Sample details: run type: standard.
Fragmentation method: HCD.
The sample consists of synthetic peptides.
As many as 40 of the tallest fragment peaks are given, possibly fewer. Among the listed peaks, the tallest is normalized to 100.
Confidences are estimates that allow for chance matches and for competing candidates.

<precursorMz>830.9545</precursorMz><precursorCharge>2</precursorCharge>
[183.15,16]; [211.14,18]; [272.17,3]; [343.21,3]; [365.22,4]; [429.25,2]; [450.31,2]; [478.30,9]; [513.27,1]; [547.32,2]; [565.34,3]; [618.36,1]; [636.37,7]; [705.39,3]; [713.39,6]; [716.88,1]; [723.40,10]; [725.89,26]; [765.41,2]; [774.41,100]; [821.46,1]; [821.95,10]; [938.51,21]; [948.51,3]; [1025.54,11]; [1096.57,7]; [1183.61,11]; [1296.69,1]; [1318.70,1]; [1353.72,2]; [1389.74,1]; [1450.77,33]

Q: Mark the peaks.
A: a2 = 183.15, b2 = 211.14, y2 = 272.17, y3 = 343.21, b4 = 365.22, a5 = 450.31, b5 = 478.30, y10++ = 513.27, b6-H2O = 547.32, b6 = 565.34, b7-H2O = 618.36, b7 = 636.37, b8-H2O = 705.39, y7 = 713.39, y15-H2O++ = 716.88, b8 = 723.40, y15++ = 725.89, y16-H2O++ = 765.41, y16++ = 774.41, precursor-H2O++ = 821.95, y9 = 938.51, b10 = 948.51, y10 = 1025.54, y11 = 1096.57, y12 = 1183.61, y13 = 1296.69, b14 = 1318.70, y14 = 1353.72, b15 = 1389.74, y15 = 1450.77

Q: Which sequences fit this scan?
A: {"LPPGLSASPQPSSVAPR": "99%"}

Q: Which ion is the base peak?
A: The annotation at m/z 774.41 is y16++, which stands for the last 16 residues (PPGLSASPQPSSVAPR), charge 2+.